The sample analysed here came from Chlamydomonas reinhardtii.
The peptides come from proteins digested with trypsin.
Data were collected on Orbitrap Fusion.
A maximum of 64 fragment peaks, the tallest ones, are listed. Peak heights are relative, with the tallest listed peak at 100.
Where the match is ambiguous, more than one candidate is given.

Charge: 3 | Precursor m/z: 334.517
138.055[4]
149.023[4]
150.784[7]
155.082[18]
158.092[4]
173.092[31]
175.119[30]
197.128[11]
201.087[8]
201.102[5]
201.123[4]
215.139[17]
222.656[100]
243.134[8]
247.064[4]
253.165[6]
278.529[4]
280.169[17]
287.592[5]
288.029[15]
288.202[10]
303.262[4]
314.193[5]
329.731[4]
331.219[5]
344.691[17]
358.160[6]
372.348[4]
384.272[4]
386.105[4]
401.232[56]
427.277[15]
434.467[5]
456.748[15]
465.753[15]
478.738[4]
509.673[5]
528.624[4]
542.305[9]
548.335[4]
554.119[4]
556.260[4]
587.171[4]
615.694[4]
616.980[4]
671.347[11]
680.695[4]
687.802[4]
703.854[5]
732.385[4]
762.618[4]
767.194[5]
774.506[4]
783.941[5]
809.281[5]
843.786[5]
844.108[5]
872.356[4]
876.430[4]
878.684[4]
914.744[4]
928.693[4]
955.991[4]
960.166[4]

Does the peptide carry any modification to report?
No modification to report.

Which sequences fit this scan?
AELEDLRR, 0.99

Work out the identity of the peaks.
[(158.09, "y1-NH3"), (173.09, "a2"), (175.12, "y1"), (201.09, "b2"), (215.14, "internal EL-CO"), (222.66, "y3++"), (243.13, "internal EL"), (280.17, "y4++"), (314.19, "y2-NH3"), (331.22, "y2"), (344.69, "y5++"), (358.16, "internal LED"), (401.23, "y6++"), (427.28, "y3-NH3"), (456.75, "y7-H2O++"), (465.75, "y7++"), (542.31, "y4-NH3"), (671.35, "y5-NH3")]

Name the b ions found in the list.
b2.

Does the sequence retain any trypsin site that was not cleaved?
1 in total, after R7.

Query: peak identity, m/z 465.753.
Assignment for m/z 465.753: y7++, i.e. the last 7 residues (ELEDLRR), charge 2+.

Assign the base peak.
m/z: 222.656 | Ion: y3++ | Description: the last 3 residues (LRR), charge 2+